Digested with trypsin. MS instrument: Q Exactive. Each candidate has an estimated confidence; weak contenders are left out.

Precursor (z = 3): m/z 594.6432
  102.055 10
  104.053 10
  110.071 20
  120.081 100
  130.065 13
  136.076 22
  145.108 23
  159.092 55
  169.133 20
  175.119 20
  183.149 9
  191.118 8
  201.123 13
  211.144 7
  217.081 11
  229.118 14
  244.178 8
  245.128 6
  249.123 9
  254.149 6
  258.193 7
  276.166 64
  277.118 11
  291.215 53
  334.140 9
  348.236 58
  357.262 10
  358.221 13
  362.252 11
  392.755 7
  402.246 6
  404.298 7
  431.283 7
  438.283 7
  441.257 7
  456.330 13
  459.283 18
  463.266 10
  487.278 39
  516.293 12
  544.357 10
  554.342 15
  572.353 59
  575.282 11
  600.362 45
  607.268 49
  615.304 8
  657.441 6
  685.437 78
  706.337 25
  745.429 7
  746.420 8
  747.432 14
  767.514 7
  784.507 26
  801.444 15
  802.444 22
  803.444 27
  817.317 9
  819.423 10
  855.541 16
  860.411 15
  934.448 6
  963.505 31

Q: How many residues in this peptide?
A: A total of 14 residues.

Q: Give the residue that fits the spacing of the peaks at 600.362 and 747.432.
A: The step is 147.070; phenylalanine (F) has residue mass 147.068 and matches it.

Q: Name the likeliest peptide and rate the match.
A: (+144.10)-VGWIFTDLVSEDTR (99%)

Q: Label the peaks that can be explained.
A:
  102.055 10 [immonium E]
  104.053 10 [?]
  110.071 20 [?]
  120.081 100 [immonium F]
  130.065 13 [?]
  136.076 22 [?]
  145.108 23 [cleaved tag]
  159.092 55 [immonium W]
  169.133 20 [?]
  175.119 20 [y1]
  183.149 9 [?]
  191.118 8 [?]
  201.123 13 [?]
  211.144 7 [?]
  217.081 11 [?]
  229.118 14 [?]
  244.178 8 [b1]
  245.128 6 [?]
  249.123 9 [?]
  254.149 6 [?]
  258.193 7 [?]
  276.166 64 [y2]
  277.118 11 [?]
  291.215 53 [?]
  334.140 9 [?]
  348.236 58 [?]
  357.262 10 [?]
  358.221 13 [?]
  362.252 11 [?]
  392.755 7 [?]
  402.246 6 [?]
  404.298 7 [?]
  431.283 7 [?]
  438.283 7 [?]
  441.257 7 [?]
  456.330 13 [?]
  459.283 18 [a3]
  463.266 10 [?]
  487.278 39 [b3]
  516.293 12 [?]
  544.357 10 [?]
  554.342 15 [?]
  572.353 59 [?]
  575.282 11 [?]
  600.362 45 [b4]
  607.268 49 [y5]
  615.304 8 [?]
  657.441 6 [?]
  685.437 78 [?]
  706.337 25 [y6]
  745.429 7 [?]
  746.420 8 [?]
  747.432 14 [b5]
  767.514 7 [?]
  784.507 26 [?]
  801.444 15 [?]
  802.444 22 [?]
  803.444 27 [?]
  817.317 9 [?]
  819.423 10 [y7]
  855.541 16 [?]
  860.411 15 [?]
  934.448 6 [y8]
  963.505 31 [b7]

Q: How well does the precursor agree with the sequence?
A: Theoretical m/z = 594.6445, thus error = -2.2 ppm.

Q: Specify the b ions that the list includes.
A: b1, b3, b4, b5 and b7.

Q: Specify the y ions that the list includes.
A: y1, y2, y5, y6, y7 and y8.